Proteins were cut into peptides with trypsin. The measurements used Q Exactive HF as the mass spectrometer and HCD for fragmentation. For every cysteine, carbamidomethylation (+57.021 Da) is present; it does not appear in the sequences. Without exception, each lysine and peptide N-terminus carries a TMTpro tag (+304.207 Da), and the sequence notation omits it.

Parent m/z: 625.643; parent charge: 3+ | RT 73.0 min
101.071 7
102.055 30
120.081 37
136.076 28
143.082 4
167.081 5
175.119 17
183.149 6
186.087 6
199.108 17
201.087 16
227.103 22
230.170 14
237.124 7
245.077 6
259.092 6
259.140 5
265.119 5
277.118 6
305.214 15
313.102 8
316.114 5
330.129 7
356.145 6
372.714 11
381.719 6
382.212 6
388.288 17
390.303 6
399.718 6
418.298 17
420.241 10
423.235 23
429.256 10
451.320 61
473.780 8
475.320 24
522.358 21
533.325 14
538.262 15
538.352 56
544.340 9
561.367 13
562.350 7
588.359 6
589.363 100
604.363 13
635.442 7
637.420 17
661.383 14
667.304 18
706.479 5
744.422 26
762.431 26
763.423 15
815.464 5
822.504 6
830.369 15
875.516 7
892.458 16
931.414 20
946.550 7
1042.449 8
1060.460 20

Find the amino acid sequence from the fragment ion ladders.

Converting the precursor at m/z 625.643 (3+) to neutral mass gives 1873.907 Da.

y ions read from the C-terminal end; the starting point is water plus a proton (19.018):
y1 175.119: +156.101 = R
y3 423.235: +248.116 = a mass that would fit F + T
y4 538.262: +115.027 = D
y5 667.304: +129.042 = E
y6 830.369: +163.065 = Y
y7 931.414: +101.045 = T
y8 1060.460: +129.046 = E
Last y ion to whole peptide (MH+): 814.45 = residues left unassigned

b series (read from the N-terminus; start 1.007, a proton):
b1 418.298: +417.291 = L/I with the terminal +304.21
b2 475.320: +57.022 = G
b3 589.363: +114.043 = N
b5 815.464: +226.101 = a mass that would fit E + P

That gives LGN[226.101]ETYED[248.116]R; these steps do not settle the rest. Each L may be isoleucine.

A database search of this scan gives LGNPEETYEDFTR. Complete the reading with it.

PE weighs 226.095, for the gap of 226.101.
FT weighs 248.116, for the gap of 248.116.
The whole peptide comes to 1873.902 Da, against 1873.907 measured.

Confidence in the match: confident
Ions assigned:
102.06,imm(E)
120.08,imm(F)
136.08,imm(Y)
175.12,y1
259.14,y2-NH3
305.21,intact tag
356.15,int PEE
390.30,a1
418.30,b1
423.24,y3
475.32,b2
538.26,y4
561.37,a3
589.36,b3
667.30,y5
815.46,b5
830.37,y6
931.41,y7
1042.45,y8-H2O
1060.46,y8